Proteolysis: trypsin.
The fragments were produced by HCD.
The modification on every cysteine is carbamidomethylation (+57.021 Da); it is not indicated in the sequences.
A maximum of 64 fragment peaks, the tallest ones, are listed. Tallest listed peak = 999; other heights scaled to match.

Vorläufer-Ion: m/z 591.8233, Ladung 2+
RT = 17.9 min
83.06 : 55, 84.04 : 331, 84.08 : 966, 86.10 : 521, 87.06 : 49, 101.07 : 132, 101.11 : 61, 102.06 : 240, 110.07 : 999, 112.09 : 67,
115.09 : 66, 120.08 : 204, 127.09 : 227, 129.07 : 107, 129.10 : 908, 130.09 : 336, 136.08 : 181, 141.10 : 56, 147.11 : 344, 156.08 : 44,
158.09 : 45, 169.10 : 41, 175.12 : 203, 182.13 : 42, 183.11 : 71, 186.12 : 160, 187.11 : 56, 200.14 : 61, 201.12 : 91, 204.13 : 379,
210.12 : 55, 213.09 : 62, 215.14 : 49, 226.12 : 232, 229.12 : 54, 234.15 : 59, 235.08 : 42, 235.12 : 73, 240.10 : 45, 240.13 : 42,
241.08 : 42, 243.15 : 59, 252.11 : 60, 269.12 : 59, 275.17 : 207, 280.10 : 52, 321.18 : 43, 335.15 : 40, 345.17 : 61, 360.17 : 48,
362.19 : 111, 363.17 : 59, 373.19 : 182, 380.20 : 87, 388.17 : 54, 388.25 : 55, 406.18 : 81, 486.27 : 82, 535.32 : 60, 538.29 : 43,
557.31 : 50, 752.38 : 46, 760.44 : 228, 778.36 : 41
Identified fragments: 147.11 is y1 +K; 204.13 is y2 +G; 275.17 is y3 +A; 388.25 is y4 +L; 535.32 is y5 +F; 760.44 is y7 +PQ; 129.10 is y1-H2O; 130.09 is y1-NH3; 186.12 is y2-H2O; 187.11 is y2-NH3; 269.12 is b2-NH3; 406.18 is b3-NH3; 778.36 is b6-NH3; 363.17 is int HPQ; 373.19 is int PQF; 486.27 is int PQFL; 557.31 is int PQFLA; 84.04 is immonium Q-NH3; 84.08 is immonium K-NH3; 86.10 is immonium L/I; 87.06 is immonium N; 101.07 is immonium Q; 101.11 is immonium K; 110.07 is immonium H; 120.08 is immonium F
Possible peptides:
- K[Carbamyl]NHPQFLAGK: 0.80
- other: 0.20